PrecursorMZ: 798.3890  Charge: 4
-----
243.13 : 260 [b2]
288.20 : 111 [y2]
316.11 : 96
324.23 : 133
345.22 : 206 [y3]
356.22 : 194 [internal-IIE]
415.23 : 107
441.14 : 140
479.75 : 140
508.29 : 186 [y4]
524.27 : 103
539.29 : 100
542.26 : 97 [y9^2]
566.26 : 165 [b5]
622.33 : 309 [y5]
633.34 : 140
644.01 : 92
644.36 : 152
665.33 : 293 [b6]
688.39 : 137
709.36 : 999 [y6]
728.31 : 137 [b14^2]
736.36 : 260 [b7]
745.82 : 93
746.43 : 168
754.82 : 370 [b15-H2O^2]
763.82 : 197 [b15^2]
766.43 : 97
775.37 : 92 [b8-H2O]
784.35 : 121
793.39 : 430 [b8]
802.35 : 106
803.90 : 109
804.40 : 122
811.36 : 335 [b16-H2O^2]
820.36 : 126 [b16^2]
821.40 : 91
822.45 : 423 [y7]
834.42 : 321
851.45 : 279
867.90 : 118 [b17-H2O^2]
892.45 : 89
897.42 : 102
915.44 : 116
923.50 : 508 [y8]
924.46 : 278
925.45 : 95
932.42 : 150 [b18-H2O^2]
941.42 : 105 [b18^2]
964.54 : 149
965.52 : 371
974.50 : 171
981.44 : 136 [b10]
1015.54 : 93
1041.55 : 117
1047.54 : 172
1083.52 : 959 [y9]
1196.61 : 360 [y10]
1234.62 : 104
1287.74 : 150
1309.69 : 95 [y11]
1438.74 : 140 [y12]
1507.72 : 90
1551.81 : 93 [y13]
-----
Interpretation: ELHDAVAGMGTDEEAIIEILC[+57.0215]TLSNYGIR [99%]
Modifications: carbamidomethylation on C21; Chemical formula: C136H220N36O48S2; Theoretical neutral mass: 3189.5322 Da; Explained intensity: 61%; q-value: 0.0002; Protein match: Annexin (PSYICH_LOCUS8750, A0A9P0GAD9); Residues: 101-129; Species: Psylliodes chrysocephalus; Measured neutral mass: 3189.527 Da; Order not shown by the fragments: E1-L2, H3-A5, M9-G10, T11-E14, I28-R29

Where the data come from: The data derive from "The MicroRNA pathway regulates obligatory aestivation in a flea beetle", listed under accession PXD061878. The sample was prepared from Psylliodes chrysocephalus. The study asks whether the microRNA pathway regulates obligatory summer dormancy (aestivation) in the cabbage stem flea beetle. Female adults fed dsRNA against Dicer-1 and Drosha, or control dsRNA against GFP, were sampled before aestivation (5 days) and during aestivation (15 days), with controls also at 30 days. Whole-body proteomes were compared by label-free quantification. Sample conditions: material: whole body, adult females (pool of 4). The digest was prepared with trypsin. These are HCD spectra acquired on Q Exactive.